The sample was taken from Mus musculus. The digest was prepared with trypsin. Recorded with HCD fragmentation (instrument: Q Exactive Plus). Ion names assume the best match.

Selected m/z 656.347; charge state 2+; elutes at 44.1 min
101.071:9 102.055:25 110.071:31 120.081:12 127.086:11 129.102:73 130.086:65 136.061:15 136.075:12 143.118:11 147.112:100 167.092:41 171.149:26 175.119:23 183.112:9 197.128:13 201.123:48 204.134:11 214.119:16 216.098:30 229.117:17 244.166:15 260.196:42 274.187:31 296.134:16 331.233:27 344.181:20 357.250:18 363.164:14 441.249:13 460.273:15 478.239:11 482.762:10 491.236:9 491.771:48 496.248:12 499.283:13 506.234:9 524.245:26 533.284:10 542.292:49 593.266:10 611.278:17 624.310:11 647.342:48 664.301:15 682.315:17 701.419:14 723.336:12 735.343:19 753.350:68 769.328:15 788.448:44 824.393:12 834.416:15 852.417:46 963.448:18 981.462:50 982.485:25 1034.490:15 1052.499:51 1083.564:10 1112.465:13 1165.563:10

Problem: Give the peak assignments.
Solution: 102.06 [a1], 110.07 [immonium H], 129.10 [y1-H2O], 130.09 [y1-NH3], 147.11 [y1], 201.12 [a2], 229.12 [b2], 260.20 [y2], 296.13 [internal TH[Carbamidomethyl]], 331.23 [y3], 460.27 [y4], 482.76 [y9-H2O 2+], 491.24 [b9 2+], 491.77 [y9 2+], 496.25 [a4], 506.23 [b4-H2O], 524.25 [b4], 533.28 [y10-H2O 2+], 542.29 [y10 2+], 593.27 [b5-H2O], 611.28 [b5], 647.34 [parent-H2O 2+], 664.30 [b6-H2O], 682.32 [b6], 701.42 [y7], 735.34 [b7-H2O], 753.35 [b7], 788.45 [y8], 834.42 [b8-H2O], 852.42 [b8], 963.45 [b9-H2O], 981.46 [b9], 1034.49 [b10-H2O], 1052.50 [b10]

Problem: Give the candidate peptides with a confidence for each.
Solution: EVTH[Carbamidomethyl]SAAVEALK
Est. probability: 0.90

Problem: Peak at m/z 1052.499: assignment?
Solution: m/z 1052.499: b10, the first 10 residues (EVTHSAAVEA), charge 1+.

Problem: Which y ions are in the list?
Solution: y1, y2, y3, y4, y7, y8, y9 and y10.

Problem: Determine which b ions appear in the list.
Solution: b2, b4, b5, b6, b7, b8, b9 and b10.